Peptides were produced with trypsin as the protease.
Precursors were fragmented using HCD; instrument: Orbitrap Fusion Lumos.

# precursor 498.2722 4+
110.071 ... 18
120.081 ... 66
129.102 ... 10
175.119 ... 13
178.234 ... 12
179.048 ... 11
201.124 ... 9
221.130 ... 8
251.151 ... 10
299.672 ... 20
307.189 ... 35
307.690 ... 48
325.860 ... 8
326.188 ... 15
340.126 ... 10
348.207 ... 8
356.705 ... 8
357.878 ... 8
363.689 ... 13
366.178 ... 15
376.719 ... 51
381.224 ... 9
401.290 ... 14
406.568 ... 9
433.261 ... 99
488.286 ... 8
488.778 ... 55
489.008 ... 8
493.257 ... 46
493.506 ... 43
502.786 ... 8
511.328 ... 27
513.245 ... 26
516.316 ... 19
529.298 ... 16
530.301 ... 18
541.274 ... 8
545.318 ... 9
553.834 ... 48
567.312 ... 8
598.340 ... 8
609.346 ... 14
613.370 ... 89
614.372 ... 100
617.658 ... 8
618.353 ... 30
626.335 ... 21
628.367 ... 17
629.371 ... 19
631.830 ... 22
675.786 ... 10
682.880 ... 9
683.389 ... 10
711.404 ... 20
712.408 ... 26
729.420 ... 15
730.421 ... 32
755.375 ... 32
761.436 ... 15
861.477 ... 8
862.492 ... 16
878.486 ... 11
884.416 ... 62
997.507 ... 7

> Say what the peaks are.
y1 175.12
y5^2 348.21
y6^2 376.72
y7^2 433.26
y9^2 553.83
y10^2 618.35
y11^2 682.88
b3 366.18
b4 513.25
b5 626.34
b6 755.38
b7 884.42
b8 997.51
y8-17^2 488.78
y9-17^2 545.32
y10-18^2 609.35
y12-18^2 730.42
a2 201.12
a5 598.34
int LH 251.15
immonium H 110.07
immonium F 120.08

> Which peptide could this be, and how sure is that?
DLHFLEELQLGHNRLR
How sure: high, 90%
Next best: DLHFLEELQLGHNRIR (very low, 10%)
The I/L forms fit the peaks equally well.
Likely interfering peptide: KELSAVTFPDIIR (3+), giving y3 401.29, y4 516.32, b5 529.30, y5 613.37, b6 628.37, b7 729.42